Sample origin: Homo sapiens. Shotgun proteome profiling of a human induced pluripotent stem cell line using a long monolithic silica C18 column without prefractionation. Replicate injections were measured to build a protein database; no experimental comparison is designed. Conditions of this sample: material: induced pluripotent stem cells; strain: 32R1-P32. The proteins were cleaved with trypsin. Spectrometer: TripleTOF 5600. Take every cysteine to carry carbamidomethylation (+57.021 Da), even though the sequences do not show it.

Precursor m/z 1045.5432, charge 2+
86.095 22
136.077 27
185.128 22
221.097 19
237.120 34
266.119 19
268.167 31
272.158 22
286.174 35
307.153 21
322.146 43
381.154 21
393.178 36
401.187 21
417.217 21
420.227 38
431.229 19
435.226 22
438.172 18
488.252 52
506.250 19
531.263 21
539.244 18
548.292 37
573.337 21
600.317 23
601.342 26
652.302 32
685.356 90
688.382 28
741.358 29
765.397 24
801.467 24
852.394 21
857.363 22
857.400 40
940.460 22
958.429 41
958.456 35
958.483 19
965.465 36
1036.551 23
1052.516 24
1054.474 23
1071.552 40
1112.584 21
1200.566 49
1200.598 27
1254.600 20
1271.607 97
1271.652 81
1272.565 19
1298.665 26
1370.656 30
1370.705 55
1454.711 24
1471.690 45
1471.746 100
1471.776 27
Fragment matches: 86.10 is imm L/I, 136.08 is imm Y, 185.13 is b2+, 268.17 is b3-H2O+, 286.17 is b3+, 381.15 is int. DHQ, 393.18 is int. ATYG, 420.23 is y3+, 431.23 is b4-H2O+, 435.23 is int. TYGI, 438.17 is int. GDHQ, 488.25 is b5-H2O+, 531.26 is y4-NH3+, 539.24 is int. HQLC, 548.29 is y4+, 601.34 is b6-H2O+, 685.36 is y5+, 857.40 is y7+, 958.43 is y8+, 1200.57 is y10+, 1254.60 is y11-NH3+, 1271.61 is y11+, 1370.66 is y12+, 1454.71 is y13-NH3+, 1471.75 is y13+
Match: LATYGITVAELTGDHQLCK (confidence 90%)
Mods: only the fixed ones | Elemental formula: C91H148N24O30S | Calculated monoisotopic mass: 2089.0514 Da | Precursor error: +9.8 ppm | Organism: Homo sapiens | Residues whose order the peaks leave open: L1-A2, Y4-I6, E10-L11, G13-D14, L17-K19